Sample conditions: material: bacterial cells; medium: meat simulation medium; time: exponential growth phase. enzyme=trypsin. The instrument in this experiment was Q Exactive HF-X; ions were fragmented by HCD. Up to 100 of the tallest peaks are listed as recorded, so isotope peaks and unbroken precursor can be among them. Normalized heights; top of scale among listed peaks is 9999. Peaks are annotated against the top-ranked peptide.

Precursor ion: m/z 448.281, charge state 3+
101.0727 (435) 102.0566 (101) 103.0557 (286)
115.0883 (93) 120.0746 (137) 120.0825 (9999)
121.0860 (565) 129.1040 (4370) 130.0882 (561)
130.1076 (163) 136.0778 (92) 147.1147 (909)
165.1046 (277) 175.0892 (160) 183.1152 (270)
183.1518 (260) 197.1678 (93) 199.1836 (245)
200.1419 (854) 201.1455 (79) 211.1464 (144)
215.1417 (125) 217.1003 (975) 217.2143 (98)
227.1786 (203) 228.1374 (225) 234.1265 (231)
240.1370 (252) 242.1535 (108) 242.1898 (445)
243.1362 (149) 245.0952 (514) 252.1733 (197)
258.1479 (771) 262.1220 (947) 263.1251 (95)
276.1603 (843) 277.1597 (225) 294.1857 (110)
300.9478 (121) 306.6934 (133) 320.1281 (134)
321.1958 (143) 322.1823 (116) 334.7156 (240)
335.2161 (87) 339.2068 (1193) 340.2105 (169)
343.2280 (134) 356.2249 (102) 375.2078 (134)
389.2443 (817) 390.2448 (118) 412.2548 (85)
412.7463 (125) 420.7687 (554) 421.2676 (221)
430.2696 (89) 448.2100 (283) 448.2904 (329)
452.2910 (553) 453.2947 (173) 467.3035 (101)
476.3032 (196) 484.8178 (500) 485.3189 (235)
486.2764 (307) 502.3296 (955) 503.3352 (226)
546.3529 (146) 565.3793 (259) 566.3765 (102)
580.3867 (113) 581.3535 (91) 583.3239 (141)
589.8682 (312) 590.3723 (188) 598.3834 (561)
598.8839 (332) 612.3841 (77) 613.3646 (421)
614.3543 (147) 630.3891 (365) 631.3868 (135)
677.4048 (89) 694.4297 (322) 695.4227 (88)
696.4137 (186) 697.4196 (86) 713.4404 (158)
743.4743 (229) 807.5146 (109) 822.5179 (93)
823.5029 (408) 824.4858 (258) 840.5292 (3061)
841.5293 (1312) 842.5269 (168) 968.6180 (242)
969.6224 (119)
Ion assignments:
m/z 147.1147: y1
m/z 276.1603: y2
m/z 389.2443: y3
m/z 502.3296: y4
m/z 630.3891: y5
m/z 743.4743: y6
m/z 840.5292: y7
m/z 420.7687: y7²⁺
m/z 968.6180: y8
m/z 484.8178: y8²⁺
m/z 598.3834: y10²⁺
m/z 262.1220: b2
m/z 375.2078: b3
m/z 713.4404: b6
m/z 129.1040: y1-H2O
m/z 130.0882: y1-NH3
m/z 258.1479: y2-H2O
m/z 612.3841: y5-H2O
m/z 613.3646: y5-NH3
m/z 306.6934: y5-H2O²⁺
m/z 822.5179: y7-H2O
m/z 823.5029: y7-NH3
m/z 476.3032: y8-NH3²⁺
m/z 589.8682: y10-NH3²⁺
m/z 245.0952: b2-NH3
m/z 486.2764: b4-NH3
m/z 696.4137: b6-NH3
m/z 412.2548: b7-H2O²⁺
m/z 412.7463: b7-NH3²⁺
m/z 234.1265: a2
m/z 183.1518: PL-CO internal
m/z 199.1836: II-CO internal
m/z 200.1419: NL-CO internal
m/z 211.1464: PL internal
m/z 215.1417: IE-CO internal
m/z 227.1786: II internal
m/z 228.1374: NL internal
m/z 242.1535: LQ internal
m/z 242.1898: LK internal
m/z 243.1362: IE internal
m/z 339.2068: PLQ internal
m/z 356.2249: IIE internal
m/z 452.2910: PLQI internal
m/z 467.3035: KPLQ internal
m/z 565.3793: PLQII internal
m/z 101.0727: imm Q
m/z 102.0566: imm E
m/z 120.0825: imm F
m/z 121.0860: imm F+i
m/z 130.1076: y1-H2O+i
m/z 201.1455: NL-CO internal+i
m/z 263.1251: b2+i
m/z 340.2105: PLQ internal+i
m/z 390.2448: y3+i
m/z 421.2676: y7²⁺+i
m/z 453.2947: PLQI internal+i
m/z 485.3189: y8²⁺+i
m/z 503.3352: y4+i
m/z 590.3723: y10-NH3²⁺+i
m/z 598.8839: y10²⁺+i
m/z 631.3868: y5+i
m/z 697.4196: b6-NH3+i
m/z 841.5293: y7+i
m/z 842.5269: y7+2i
m/z 969.6224: y8+i
Best match: FNLKPLQIIEK
Assignment confidence: firm
Mods: none
Calculated mass: 1341.8020 Da
Share of listed intensity explained: 86%
Bond coverage: 10 of 10
Protein's organism: Leuconostoc gasicomitatum